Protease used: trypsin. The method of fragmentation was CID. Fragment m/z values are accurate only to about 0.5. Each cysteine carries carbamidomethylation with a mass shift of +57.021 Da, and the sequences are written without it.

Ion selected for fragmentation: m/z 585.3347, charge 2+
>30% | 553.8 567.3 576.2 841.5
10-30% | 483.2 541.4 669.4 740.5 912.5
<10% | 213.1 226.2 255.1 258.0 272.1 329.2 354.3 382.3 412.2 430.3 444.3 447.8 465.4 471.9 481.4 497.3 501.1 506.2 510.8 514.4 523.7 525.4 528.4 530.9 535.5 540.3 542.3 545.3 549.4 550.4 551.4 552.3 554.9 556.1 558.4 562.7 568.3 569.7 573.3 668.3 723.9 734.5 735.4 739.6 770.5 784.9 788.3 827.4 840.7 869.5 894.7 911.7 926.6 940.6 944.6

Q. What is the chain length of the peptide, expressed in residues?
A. 13 residues long.

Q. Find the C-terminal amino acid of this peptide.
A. Lysine (K).

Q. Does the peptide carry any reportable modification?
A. Yes, record a heavy SILAC label on K13.

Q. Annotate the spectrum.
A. 226.2: y2 | 382.3: y4 | 481.4: y5 | 669.4: y7 | 740.5: y8 | 841.5: y9 | 912.5: y10 | 258.0: b3 | 329.2: b4 | 430.3: b5 | 944.6: b11 | 497.3: y11-H2O²⁺ | 412.2: b5-H2O | 483.2: b6-H2O | 827.4: b10-H2O | 576.2: precursor-H2O²⁺

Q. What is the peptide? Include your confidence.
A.
  TGVATASTVGVAK[+8.0142] - firm

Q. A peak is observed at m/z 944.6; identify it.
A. Identity of m/z 944.6: b11 - the first 11 residues (TGVATASTVGV), charge 1+.